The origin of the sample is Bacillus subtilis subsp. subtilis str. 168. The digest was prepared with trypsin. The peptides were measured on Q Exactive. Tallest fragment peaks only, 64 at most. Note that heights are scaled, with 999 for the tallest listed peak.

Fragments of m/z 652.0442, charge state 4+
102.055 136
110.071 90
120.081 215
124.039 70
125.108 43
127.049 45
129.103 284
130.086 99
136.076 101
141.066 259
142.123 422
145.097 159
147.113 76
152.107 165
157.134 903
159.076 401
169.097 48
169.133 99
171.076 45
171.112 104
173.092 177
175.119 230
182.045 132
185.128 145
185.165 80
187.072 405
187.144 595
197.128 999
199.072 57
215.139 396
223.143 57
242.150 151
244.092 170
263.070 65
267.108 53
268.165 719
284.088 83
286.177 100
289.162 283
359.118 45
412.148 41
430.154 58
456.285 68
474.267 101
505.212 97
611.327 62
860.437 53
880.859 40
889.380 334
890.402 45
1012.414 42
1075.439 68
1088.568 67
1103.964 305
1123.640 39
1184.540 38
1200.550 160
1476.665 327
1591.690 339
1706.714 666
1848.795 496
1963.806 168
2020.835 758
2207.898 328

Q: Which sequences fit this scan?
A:
1. LTAIGEGDAADDFESHRESWENR, 0.99

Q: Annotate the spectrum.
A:
175.119	y1
289.162	y2
1200.550	y9
1476.665	y11
1591.690	y12
1706.714	y13
889.380	y14^2
1848.795	y15
1963.806	y16
2020.835	y17
1075.439	y18^2
1103.964	y19^2
215.139	b2
286.177	b3
456.285	b5
880.859	y14-17^2
197.128	b2-18
268.165	b3-18
187.144	a2
145.097	internal TA-28
157.134	internal AI-28
159.076	internal GE-28
171.112	internal IG
173.092	internal TA
185.128	internal AI
187.072	internal GE
242.150	internal AIG
244.092	internal EN
359.118	internal GEGD
102.055	E immonium
110.071	H immonium
120.081	F immonium